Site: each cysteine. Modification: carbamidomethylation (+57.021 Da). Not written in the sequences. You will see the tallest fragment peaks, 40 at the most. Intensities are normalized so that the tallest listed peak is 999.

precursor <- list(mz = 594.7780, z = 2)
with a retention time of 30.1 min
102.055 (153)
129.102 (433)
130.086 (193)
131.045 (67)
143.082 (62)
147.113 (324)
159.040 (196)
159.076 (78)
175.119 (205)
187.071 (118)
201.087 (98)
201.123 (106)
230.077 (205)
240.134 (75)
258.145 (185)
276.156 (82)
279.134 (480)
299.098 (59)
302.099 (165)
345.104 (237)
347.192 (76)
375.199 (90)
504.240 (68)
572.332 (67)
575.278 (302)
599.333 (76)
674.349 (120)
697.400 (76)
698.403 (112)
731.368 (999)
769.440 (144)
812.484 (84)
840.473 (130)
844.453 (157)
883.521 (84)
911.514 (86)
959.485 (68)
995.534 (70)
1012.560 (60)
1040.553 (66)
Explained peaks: 102.06 [Imm-E], 131.05 [a1], 159.04 [b1], 159.08 [internal-AD-CO], 175.12 [y1], 187.07 [internal-AD], 201.09 [internal-AE], 230.08 [b2], 279.13 [y5-H2O(2+)], 345.10 [b3], 375.20 [y3], 504.24 [y4], 575.28 [y5], 674.35 [y6], 731.37 [y7], 844.45 [y8], 959.49 [y9]
ID: (+43.01)-DADIGVAEAER
Confidence: confident, 99%
Modifications: carbamylation on the N-terminus; Formula: C47H77N15O21; Monoisotopic mass: 1187.5418 Da; Cleavages seen: 9 of 10; Protein: Flotillin-2 (FLOT2, Q14254); Residues: 178-188; Order taken from the database: A9-E10

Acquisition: Taxon: Homo sapiens. Recorded for this sample: clinical group: histologically normal; time: adult; material: adrenal gland; extract: basic reversed-phase peptide fractionation; method: basic reversed-phase fractionation, LTQ Orbitrap Velos; fraction: 35. Digestion: trypsin. Dissociation method: HCD.